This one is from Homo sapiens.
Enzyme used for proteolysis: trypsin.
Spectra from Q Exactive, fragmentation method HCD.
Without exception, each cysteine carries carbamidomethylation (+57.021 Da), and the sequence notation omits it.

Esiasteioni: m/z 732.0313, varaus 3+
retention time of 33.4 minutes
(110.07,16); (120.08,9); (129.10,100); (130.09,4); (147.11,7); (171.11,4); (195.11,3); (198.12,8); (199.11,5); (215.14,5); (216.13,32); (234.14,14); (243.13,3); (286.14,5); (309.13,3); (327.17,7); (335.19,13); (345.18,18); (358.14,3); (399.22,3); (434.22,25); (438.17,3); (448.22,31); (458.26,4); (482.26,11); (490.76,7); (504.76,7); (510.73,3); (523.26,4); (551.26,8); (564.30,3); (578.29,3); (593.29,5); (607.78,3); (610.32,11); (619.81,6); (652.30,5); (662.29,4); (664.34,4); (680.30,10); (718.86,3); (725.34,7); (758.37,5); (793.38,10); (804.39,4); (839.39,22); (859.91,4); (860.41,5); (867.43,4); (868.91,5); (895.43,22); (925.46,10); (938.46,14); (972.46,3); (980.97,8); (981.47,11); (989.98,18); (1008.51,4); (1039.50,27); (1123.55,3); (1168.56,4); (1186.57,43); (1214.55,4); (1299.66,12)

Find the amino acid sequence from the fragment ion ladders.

Precursor m/z 732.0313, charge 3+, neutral mass 2193.072 Da.

y series, read from the C-terminus, starting from water plus a proton (19.018):
y1 147.11: +128.09 = K
y2 234.14: +87.03 = S
y3 335.19: +101.05 = T
y4 482.26: +147.07 = F
y5 610.32: +128.06 = Q
y6 725.34: +115.02 = D
y7 839.39: +114.05 = N
y8 938.46: +99.07 = V
y9 1039.50: +101.04 = T
y10 1186.57: +147.07 = F
y11 1299.66: +113.09 = L/I
Difference between MH+ and the last y ion: 894.42 = an unread stretch

b ladder as read from the N-terminus, with a proton (1.007) as the base:
b2 216.13: +215.12 = a mass that would fit K + S
b3 345.18: +129.05 = E
b4 458.26: +113.08 = L/I
b(n) 758.37: +300.11 = a mass that would fit H + Y, or N + W
b(n) 895.43: +137.06 = H
b(n) 1008.51: +113.08 = L/I

From these steps alone: <215.12>EL<300.11>HLFTVNDQFTSK. Any L could be I.

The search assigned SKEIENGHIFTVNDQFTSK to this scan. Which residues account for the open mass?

215.12 Da is SK, whose residues add up to 215.127.
300.11 Da is ENG, whose residues add up to 300.107.
Total: 2193.070 Da calculated, 2193.072 Da from the precursor.

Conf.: firm, 99%
Peak labels: {"147.11": "y1 +K", "234.14": "y2 +S", "335.19": "y3 +T", "482.26": "y4 +F", "610.32": "y5 +Q", "725.34": "y6 +D", "839.39": "y7 +N", "938.46": "y8 +V", "1039.50": "y9 +T", "1186.57": "y10 +F", "1299.66": "y11 +I", "718.86": "y12++ +H", "804.39": "y14++ +NG", "868.91": "y15++ +E", "925.46": "y16++ +I", "989.98": "y17++ +E", "216.13": "b2 +SK", "345.18": "b3 +E", "458.26": "b4 +I", "758.37": "b7 +ENG", "895.43": "b8 +H", "448.22": "b8++", "1008.51": "b9 +I", "504.76": "b9++", "578.29": "b10++ +F", "980.97": "b17++", "129.10": "y1-H2O", "130.09": "y1-NH3", "593.29": "y5-NH3", "1168.56": "y10-H2O", "859.91": "y15-H2O++", "860.41": "y15-NH3++", "981.47": "y17-NH3++", "198.12": "b2-H2O", "199.11": "b2-NH3", "327.17": "b3-H2O", "619.81": "b11-H2O++", "972.46": "b17-NH3++", "867.43": "a8", "215.14": "EI-CO internal", "243.13": "EI internal", "309.13": "NGH internal", "358.14": "NDQ internal", "438.17": "ENGH internal", "110.07": "imm H", "120.08": "imm F"}